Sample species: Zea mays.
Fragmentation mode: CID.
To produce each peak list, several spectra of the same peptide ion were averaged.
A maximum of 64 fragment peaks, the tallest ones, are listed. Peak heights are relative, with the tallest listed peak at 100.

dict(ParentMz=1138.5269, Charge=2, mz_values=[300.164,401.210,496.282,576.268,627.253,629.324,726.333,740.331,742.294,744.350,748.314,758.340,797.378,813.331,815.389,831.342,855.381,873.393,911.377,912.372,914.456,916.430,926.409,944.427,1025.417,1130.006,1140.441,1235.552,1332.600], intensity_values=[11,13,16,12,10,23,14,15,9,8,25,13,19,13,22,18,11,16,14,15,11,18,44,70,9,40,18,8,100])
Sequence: IWTIDDEAPPLNYGDNNSNK
Est. probability: 99%
Mods: none
Chemical formula: C99H146N26O36
Bonds covered: 11 of 19
Residues the ladder does not order: I1-W2, I4-D5, P10-L11, G14-D15, N16-K20
What each peak is: {"300.16": "b2", "401.21": "b3", "496.28": "b4-H2O", "576.27": "y5", "629.32": "b5", "726.33": "b6-H2O", "744.35": "b6", "748.31": "y7", "855.38": "b7-H2O", "873.39": "b7", "911.38": "y8", "912.37": "y8 isotope", "916.43": "a8", "926.41": "b8-H2O", "944.43": "b8", "1025.42": "y9", "1130.01": "precursor-NH3++", "1235.55": "y11", "1332.60": "y12"}